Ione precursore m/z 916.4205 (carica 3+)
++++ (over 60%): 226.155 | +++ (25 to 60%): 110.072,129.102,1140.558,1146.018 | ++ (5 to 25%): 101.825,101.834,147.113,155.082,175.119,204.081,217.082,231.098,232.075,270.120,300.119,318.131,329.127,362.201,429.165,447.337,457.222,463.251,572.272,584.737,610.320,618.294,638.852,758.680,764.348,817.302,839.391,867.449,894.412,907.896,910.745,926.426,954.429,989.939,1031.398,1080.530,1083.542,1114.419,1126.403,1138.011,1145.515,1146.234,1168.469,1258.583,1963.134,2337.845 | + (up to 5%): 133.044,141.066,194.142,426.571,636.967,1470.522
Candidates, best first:
1) C[+57.0215]APKPGASAGPSTAVQVHDVC[+57.0215]VC[+57.0215]QHN (very likely, 90%)
Theoretical neutral mass: 2746.2374 Da
Precursor error: +0.8 ppm
Backbone bonds with an ion: 9 of 25
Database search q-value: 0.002
Specificity: one end was not made by the enzyme
Residues whose order the peaks leave open: C1-A2, P5-S8, G10-V17, D19-V20, C21-Q24, H25-N26
Annotated peaks: 110.072 -> immonium H, 133.044 -> a1, 204.081 -> a2, 232.075 -> b2, 270.120 -> y2, 329.127 -> b3, 457.222 -> b4, 584.737 -> y9++, 618.294 -> b14-H2O++, 817.302 -> y6, 839.391 -> y24+++, 910.745 -> precursor-NH3+++, 954.429 -> y17++, 989.939 -> y18++, 1031.398 -> y8, 1146.018 -> y22++, 1168.469 -> y9, 1258.583 -> y24++

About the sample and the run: Sample from Homo sapiens. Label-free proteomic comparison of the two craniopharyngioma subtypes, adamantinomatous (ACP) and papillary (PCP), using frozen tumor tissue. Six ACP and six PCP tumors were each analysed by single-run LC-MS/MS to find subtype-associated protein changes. Sample details: material: tumor tissue; clinical group: adamantinomatous craniopharyngioma. Peptides were produced with trypsin as the protease. The instrument in this experiment was Q Exactive Plus; ions were fragmented by HCD.